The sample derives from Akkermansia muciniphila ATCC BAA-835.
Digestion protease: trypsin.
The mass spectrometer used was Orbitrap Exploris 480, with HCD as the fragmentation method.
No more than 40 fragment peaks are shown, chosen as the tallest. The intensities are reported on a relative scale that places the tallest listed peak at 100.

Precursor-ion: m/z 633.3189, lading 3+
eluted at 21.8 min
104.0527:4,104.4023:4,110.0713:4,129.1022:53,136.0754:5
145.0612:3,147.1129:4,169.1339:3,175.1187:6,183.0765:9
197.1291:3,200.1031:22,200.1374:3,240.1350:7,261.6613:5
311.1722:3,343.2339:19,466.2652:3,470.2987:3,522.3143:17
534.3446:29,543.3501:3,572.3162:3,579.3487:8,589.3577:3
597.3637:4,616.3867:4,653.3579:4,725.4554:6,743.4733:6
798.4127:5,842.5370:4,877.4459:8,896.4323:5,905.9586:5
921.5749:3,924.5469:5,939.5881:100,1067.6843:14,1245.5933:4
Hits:
- SGGTIRPGFEGGQ[Deamidated]MPLHR - 85%
Modifications: deamidation on Q13
Precursor error: +4.4 ppm
Cleavages seen: 8 of 17
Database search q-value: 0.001
Source protein: Large ribosomal subunit protein uL15 (rplO, B2UQM8)
Order taken from the database: G3-T4, I5-R6, P7-E10, G11-Q13, P15-H17
Assignments:
522.3143  y4
877.4459  y16^2
175.1187  y1
905.9586  y17^2
261.6613  y4^2
798.4127  y14^2
896.4323  y8
653.3579  y5
1245.5933  b13
110.0713  imm H
104.0527  imm M
145.0612  b2
572.3162  b6